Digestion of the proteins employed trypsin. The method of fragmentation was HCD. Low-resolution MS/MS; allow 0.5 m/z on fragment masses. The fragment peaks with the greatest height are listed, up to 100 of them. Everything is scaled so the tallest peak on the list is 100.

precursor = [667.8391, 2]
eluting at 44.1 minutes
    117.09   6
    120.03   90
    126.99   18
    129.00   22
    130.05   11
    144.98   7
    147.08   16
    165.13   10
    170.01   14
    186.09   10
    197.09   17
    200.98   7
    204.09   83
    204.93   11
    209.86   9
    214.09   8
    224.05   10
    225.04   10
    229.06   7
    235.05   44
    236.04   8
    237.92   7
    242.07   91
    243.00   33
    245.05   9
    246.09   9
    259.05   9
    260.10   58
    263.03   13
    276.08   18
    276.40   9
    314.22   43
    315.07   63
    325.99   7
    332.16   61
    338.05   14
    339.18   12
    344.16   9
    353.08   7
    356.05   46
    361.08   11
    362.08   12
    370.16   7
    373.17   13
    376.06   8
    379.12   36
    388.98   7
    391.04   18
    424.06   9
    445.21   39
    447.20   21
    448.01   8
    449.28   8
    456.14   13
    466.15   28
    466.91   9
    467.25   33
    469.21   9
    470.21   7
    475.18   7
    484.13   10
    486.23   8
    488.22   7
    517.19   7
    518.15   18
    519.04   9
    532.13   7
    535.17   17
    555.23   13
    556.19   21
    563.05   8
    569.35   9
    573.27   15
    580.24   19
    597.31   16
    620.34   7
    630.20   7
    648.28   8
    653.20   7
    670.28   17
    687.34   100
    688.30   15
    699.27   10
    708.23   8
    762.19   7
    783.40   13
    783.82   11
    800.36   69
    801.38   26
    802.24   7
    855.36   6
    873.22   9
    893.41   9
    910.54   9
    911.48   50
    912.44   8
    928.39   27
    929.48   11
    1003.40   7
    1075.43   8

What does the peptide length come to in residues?
It has 12 residues.

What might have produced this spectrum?
1. GSDFQLNQLQGK - confident, 99%

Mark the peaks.
a2+ at 117.09, F immonium at 120.03, b2-H2O+ at 126.99, b2+ at 144.98, y1+ at 147.08, y2-H2O+ at 186.09, y2+ at 204.09, b3-H2O+ at 242.07, b3+ at 260.10, y3-H2O+ at 314.22, y3+ at 332.16, y6++ at 344.16, a4+ at 379.12, b4-H2O+ at 388.98, y4+ at 445.21, b5-H2O+ at 517.19, b5-NH3+ at 518.15, b5+ at 535.17, y5+ at 573.27, a6+ at 620.34, b6+ at 648.28, y6-NH3+ at 670.28, y6+ at 687.34, y6+ isotope at 688.30, b7+ at 762.19, y7-NH3+ at 783.40, y7+ at 800.36, y7+ isotope at 801.38, y8-NH3+ at 911.48, y8-NH3+ isotope at 912.44, y8+ at 928.39, y8+ isotope at 929.48, b9+ at 1003.40, y9+ at 1075.43

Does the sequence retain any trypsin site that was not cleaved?
There are none.

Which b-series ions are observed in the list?
b2, b3, b5, b6, b7 and b9.